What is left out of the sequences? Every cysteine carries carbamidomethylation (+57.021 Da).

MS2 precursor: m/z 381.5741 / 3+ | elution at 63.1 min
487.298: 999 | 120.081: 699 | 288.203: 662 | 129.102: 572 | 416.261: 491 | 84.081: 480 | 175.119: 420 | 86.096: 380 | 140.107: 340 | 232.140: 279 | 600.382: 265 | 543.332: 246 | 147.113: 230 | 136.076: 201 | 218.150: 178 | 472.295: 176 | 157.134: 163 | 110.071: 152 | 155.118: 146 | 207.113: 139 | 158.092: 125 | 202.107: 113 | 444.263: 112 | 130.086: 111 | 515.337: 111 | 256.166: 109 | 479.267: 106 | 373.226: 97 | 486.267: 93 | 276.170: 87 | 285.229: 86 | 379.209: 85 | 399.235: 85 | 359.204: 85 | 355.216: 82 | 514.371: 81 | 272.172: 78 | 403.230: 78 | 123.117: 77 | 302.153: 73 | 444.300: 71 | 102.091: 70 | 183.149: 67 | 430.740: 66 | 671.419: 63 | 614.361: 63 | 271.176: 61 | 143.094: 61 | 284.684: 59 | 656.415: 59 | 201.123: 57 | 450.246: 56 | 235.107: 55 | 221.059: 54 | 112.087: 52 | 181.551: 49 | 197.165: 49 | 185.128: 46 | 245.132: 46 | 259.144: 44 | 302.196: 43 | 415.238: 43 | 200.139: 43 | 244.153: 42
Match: KLMVALAK(prop)GR
Estimated confidence: probable, 90%
Mods: propionylation on K8; Molecular formula: C51H95N15O12S; Monoisotopic mass: 1141.7005 Da; Matched intensity: 46%; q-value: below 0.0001
Peak assignments: [(487.30, "y4"), (416.26, "y3"), (84.08, "imm(K-NH3)"), (175.12, "y1"), (86.10, "imm(L/I)"), (232.14, "y2"), (600.38, "y5"), (543.33, "b5"), (472.30, "b4"), (158.09, "y1-NH3"), (515.34, "a5"), (256.17, "ALA internal"), (373.23, "b3"), (399.24, "y3-NH3"), (355.22, "b3-H2O"), (272.17, "b5++"), (302.15, "MVA internal"), (444.30, "a4"), (671.42, "y6"), (656.42, "b6"), (112.09, "imm(R-NH3)"), (415.24, "LMVA internal"), (244.15, "y4++")]

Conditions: The study covers Escherichia coli and Homo sapiens. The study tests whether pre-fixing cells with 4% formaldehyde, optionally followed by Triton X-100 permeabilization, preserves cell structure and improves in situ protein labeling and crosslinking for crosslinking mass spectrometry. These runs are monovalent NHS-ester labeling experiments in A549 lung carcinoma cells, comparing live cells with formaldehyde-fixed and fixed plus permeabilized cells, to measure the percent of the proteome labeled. Conditions of this sample: strain: A549; material: cells; treatment: no fixation; dose: 1 mM labeling reagent; time: 30 min labeling; medium: Ham's F-12K with 10% FBS. The digesting enzyme was trypsin. Peptides were fragmented with HCD and the spectra were recorded on Orbitrap Eclipse.